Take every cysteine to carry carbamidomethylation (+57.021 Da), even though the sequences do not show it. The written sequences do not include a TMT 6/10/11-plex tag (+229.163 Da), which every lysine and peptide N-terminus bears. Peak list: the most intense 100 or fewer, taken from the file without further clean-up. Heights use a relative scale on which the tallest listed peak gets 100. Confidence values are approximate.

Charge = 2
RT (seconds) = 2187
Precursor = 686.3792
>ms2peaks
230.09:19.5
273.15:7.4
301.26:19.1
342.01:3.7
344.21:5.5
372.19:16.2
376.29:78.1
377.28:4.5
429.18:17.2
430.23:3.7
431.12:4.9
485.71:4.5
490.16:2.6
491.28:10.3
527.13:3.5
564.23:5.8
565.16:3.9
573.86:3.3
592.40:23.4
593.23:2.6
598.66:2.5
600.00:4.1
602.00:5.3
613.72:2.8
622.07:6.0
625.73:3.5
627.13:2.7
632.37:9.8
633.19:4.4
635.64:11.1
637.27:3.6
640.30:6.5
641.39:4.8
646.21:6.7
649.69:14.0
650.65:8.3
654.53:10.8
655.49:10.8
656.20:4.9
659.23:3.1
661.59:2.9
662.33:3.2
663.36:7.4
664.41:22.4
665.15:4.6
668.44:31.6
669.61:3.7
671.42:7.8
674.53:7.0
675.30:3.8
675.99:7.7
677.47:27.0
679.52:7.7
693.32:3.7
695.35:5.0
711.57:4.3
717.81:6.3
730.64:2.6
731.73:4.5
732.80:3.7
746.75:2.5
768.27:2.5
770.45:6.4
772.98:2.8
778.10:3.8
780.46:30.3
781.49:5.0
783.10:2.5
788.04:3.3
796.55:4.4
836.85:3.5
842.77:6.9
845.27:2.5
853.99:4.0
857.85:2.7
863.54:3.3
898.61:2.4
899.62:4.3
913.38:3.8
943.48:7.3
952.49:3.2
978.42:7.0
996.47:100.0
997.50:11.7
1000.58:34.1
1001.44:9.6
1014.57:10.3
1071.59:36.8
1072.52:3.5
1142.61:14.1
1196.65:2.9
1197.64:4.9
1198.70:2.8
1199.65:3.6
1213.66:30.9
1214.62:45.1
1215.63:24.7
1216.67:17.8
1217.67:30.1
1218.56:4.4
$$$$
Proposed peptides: {"AAGYTSTDK": "99%"}
Modified residues: only the fixed ones
Monoisotopic mass: 1370.7447 Da
Precursor error: -0.7 ppm
Matched intensity: 45%
Cleavages seen: 7 of 8
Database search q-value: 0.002
From protein: Erythrocyte membrane protein band 4.1 like 1 (Epb41l1, E9PV14)
Protein positions: 659-667
Protein's organism: Mus musculus
Neutral mass: 1370.744 Da
Peak assignments: 273.15: a1, 301.26: b1, 344.21: a2, 372.19: b2, 376.29: y1, 377.28: y1 13C, 429.18: b3, 430.23: b3 13C, 491.28: y2, 592.40: y3 or b4, 677.47: prec-H2O²⁺, 693.32: b5, 780.46: y5, 781.49: y5 13C, 863.54: b7-H2O, 943.48: y6, 978.42: b8-H2O, 996.47: b8, 997.50: b8 13C, 1000.58: y7, 1001.44: y7 13C, 1071.59: y8, 1072.52: y8 13C

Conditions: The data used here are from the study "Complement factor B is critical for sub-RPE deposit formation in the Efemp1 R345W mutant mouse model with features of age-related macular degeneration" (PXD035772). Species: Mus musculus. Digestion was done with trypsin. For these measurements the instrument was Orbitrap Fusion Lumos and fragmentation was done by CID. MS2 resolution: low (0.5 m/z tolerance).